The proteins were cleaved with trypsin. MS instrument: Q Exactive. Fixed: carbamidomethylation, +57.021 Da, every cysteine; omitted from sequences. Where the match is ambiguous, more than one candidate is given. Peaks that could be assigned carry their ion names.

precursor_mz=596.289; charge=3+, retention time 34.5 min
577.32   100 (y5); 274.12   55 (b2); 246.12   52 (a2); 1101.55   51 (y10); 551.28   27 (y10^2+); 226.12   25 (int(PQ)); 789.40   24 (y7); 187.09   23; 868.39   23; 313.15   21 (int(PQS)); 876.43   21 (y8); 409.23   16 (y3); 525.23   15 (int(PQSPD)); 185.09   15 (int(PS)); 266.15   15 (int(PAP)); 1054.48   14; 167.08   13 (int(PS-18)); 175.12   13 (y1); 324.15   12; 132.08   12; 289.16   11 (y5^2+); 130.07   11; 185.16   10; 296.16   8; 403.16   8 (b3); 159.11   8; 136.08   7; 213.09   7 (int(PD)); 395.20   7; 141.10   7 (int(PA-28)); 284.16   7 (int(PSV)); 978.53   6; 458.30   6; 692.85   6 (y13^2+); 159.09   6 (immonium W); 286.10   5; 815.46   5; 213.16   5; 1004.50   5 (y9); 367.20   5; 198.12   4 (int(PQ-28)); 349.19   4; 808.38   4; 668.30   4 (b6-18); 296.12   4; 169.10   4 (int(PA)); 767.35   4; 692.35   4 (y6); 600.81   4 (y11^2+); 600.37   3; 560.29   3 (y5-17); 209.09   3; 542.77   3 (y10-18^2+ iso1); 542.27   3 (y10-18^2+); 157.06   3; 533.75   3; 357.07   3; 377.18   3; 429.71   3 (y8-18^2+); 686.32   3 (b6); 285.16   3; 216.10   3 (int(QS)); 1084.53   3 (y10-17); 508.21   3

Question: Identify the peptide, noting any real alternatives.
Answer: SWEPSVPQSPDPAPHR
Confidence: firm, 99%
Alternatives: none close

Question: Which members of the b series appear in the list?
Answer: b2, b3 and b6.

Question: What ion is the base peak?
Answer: Ion: y5. m/z: 577.32. Corresponds to the last 5 residues (PAPHR), charge 1+.

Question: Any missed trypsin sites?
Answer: Missed sites: 0.